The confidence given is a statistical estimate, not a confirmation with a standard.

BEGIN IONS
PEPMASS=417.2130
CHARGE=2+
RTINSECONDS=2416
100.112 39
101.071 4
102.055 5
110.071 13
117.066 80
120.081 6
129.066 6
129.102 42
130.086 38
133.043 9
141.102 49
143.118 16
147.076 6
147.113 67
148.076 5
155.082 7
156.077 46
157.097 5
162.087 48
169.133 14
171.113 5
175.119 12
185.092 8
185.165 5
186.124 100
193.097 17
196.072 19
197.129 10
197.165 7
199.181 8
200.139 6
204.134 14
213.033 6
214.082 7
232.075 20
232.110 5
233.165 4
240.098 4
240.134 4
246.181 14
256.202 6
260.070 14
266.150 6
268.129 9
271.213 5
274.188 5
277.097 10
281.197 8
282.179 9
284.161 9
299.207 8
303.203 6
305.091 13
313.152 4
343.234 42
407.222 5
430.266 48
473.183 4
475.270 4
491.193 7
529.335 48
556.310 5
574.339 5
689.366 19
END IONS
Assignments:
| m/z | ion |
|---|---|
| 147.11 | y1 +K |
| 246.18 | y2 +V |
| 343.23 | y3 +P |
| 430.27 | y4 +S |
| 529.34 | y5 +V |
| 689.37 | y6 +C(cam) |
| 305.09 | b2 +(cam)-SC(cam) |
| 491.19 | b4 +VS |
| 129.10 | y1-H2O |
| 130.09 | y1-NH3 |
| 473.18 | b4-H2O |
| 117.07 | a1 |
| 277.10 | a2 |
| 266.15 | int(VSP-H2O) |
| 284.16 | int(VSP) |
| 133.04 | immonium C(cam) |
Candidate peptides:
#1 (cam)-SC(cam)VSPVK - 0.85
Molecular formula: C34H60N10O12S | Theoretical neutral mass: 832.4113 Da | Error: +0.2 ppm | Explained intensity: 42% | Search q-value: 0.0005 | From protein: Antileukoproteinase (SLPI, P03973) | Precursor neutral mass: 832.411 Da

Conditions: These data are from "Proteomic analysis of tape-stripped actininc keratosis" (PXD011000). The sample analysed here came from Homo sapiens. Proteins were digested with trypsin. Instrument = Q Exactive; fragmentation = HCD.